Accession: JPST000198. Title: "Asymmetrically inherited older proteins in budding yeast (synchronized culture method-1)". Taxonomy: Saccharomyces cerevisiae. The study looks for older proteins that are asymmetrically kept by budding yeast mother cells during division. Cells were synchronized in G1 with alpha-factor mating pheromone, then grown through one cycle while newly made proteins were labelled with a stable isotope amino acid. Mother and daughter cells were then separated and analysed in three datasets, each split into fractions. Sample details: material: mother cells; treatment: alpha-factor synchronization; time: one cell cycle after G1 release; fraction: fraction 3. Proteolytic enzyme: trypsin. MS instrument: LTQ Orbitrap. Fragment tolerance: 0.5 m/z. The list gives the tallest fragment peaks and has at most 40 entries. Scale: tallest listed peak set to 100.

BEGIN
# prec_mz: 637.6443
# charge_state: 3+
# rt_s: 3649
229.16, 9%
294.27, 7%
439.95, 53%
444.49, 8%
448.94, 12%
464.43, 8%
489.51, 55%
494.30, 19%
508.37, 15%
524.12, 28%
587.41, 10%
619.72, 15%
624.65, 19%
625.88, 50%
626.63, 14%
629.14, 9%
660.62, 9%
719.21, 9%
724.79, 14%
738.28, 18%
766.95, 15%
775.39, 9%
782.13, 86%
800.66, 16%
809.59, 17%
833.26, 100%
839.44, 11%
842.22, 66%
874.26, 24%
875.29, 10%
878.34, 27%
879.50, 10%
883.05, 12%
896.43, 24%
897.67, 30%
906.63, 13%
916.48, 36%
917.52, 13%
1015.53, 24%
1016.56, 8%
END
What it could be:
1) VEDLKESDVGTNC[Carbamidomethyl]GLFK (99%)
PTMs: carbamidomethylation on C13; Elemental formula: C81H131N21O30S; Share of listed intensity explained: 50%; Backbone bonds with an ion: 9 of 16; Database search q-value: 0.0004; From protein: T-complex protein 1 subunit gamma (CCT3, P39077); Precursor neutral mass: 1909.911 Da
Ions assigned:
229.16,b2
294.27,y2
439.95,y8-H2O^2
448.94,y8^2
464.43,y4
489.51,y9-H2O^2
508.37,b9^2
587.41,b11^2
724.79,b13^2
738.28,y6
775.39,y14-H2O^2
809.59,b15^2
839.44,y7
842.22,y15^2
883.05,b16^2
896.43,y8
897.67,y16-H2O^2
906.63,y16^2
916.48,b8
917.52,b8 isotope
1015.53,b9
1016.56,b9 isotope